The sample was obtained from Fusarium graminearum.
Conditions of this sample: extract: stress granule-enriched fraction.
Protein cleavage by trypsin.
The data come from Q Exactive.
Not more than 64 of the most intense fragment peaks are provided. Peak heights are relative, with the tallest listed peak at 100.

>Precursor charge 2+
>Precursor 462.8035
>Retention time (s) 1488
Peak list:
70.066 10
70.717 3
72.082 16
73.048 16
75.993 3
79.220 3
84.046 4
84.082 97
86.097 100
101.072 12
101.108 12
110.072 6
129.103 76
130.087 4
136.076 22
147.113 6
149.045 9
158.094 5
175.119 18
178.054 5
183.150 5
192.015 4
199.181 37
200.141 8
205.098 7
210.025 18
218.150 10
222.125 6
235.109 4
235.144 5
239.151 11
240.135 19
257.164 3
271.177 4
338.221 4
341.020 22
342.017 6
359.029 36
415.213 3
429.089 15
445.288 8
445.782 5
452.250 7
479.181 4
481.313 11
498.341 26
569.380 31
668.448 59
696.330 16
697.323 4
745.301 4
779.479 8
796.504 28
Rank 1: KQVAPLLR
Est. probability: 99%
Other contenders: none in contention
Formula: C42H77N13O10
Calculated monoisotopic mass: 923.5916 Da
Error: +0.9 ppm
Share of listed intensity explained: 55%
Backbone bonds with an ion: 5 of 7
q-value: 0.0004
Precursor neutral mass: 923.592 Da
Fragment ions:
70.066  imm. P
72.082  imm. V
84.046  imm. Q-NH3
84.082  imm. K-NH3
86.097  imm. L/I
101.072  imm. Q
101.108  a1
158.094  y1-NH3
175.119  y1
239.151  b2-H2O
240.135  b2-NH3
257.164  b2
271.177  y2-NH3
338.221  b3-H2O
481.313  y4-NH3
498.341  y4
569.380  y5
668.448  y6
779.479  y7-NH3
796.504  y7